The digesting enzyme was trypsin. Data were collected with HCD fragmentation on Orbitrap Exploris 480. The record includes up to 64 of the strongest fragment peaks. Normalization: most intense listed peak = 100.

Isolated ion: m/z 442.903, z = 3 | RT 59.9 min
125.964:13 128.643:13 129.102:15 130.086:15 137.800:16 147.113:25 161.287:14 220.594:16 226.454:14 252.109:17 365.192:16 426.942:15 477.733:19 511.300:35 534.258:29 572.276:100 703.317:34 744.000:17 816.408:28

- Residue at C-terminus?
  K = lysine.

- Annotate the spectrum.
  147.113 y1 +K; 511.300 y4 +HNL; 572.276 b5; 703.317 b6 +M; 816.408 b7 +L; 534.258 b9 2+ +HN; 129.102 y1-H2O; 130.086 y1-NH3; 252.109 internal-HN; 365.192 internal-LHN

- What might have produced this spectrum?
  NRVSDMLHNLK
How sure: very strong, 99%

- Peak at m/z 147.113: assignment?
  The signal at m/z 147.113 corresponds to y1, namely the last residue (K), charge 1+.